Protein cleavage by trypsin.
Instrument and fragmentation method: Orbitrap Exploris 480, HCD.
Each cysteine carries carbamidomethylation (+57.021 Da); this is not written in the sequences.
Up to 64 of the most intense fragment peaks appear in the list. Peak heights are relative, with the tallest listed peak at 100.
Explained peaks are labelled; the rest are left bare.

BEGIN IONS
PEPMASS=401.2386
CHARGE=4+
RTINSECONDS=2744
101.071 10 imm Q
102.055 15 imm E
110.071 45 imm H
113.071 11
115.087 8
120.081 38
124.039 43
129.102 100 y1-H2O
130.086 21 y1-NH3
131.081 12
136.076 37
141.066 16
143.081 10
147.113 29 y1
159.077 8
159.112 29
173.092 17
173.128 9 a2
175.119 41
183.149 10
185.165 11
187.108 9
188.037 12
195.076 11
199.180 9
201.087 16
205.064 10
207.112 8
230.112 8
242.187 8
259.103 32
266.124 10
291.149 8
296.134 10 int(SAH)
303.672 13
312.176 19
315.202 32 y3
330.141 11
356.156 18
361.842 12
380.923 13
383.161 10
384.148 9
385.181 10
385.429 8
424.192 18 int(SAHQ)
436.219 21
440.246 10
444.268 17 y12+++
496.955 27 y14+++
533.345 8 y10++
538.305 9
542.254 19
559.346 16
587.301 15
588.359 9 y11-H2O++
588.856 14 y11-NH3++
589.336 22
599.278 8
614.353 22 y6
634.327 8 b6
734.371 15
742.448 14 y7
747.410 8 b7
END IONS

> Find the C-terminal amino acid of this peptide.
K (lysine).

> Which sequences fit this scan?
#1 LSAHQPIIKAEVPAK: 99%

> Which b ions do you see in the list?
b6 and b7.

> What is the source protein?
Ion-translocating oxidoreductase complex subunit C (rnfC, A0A415N772, Bacteroides intestinalis), residues 17 to 31; the same sequence is also encoded elsewhere (other genes: 1).

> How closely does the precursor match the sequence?
Using the theoretical m/z of 401.2398, one obtains an error of -3.0 ppm.